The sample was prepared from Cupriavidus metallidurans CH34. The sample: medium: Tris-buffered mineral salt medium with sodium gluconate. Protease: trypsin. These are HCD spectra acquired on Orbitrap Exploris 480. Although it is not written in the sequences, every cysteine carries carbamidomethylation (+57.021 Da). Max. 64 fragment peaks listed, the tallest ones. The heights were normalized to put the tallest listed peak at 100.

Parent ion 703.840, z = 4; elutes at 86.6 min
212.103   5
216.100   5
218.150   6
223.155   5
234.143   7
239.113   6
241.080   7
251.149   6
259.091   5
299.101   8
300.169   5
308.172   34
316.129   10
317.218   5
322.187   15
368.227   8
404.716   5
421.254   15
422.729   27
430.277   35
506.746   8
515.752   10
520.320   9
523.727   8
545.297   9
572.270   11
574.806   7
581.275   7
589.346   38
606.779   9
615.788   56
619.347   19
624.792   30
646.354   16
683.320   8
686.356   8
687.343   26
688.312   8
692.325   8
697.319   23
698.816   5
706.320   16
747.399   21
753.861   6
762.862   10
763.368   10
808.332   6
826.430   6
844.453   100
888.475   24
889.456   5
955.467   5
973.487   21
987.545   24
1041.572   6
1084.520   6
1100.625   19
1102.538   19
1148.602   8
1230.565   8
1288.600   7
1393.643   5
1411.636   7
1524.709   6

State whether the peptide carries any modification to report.
No, none.

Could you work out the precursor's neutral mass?
2811.331 Da, i.e. (m/z − 1.00728) × 4.

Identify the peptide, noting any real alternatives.
AIHTPGHTAGSMSYLWEEPTTDGVVR, probability 99%

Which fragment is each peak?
[(223.155, "internal IH-CO"), (239.113, "internal HT"), (241.080, "internal EE-H2O"), (251.149, "internal IH"), (259.091, "internal EE"), (300.169, "internal LW"), (316.129, "internal WE"), (322.187, "b3"), (422.729, "y8^2"), (430.277, "y4"), (506.746, "b11-H2O^2"), (515.752, "b11^2"), (545.297, "y5"), (572.270, "b12-H2O^2"), (581.275, "b12^2"), (615.788, "b13-H2O^2"), (624.792, "b13^2"), (646.354, "y6"), (697.319, "b14-H2O^2"), (706.320, "b14^2"), (747.399, "y7"), (753.861, "b15-H2O^2"), (762.862, "b15^2"), (763.368, "b15^2 M+1"), (826.430, "y8-H2O"), (844.453, "y8"), (955.467, "y9-H2O"), (973.487, "y9"), (1084.520, "y10-H2O"), (1102.538, "y10"), (1230.565, "b13-H2O"), (1288.600, "y11"), (1393.643, "b14-H2O"), (1411.636, "b14"), (1524.709, "b15")]

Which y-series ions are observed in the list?
y4, y5, y6, y7, y8, y9, y10 and y11.

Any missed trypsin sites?
There are none.

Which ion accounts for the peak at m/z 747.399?
Peak m/z 747.399 -> y7: the last 7 residues (TTDGVVR), charge 1+.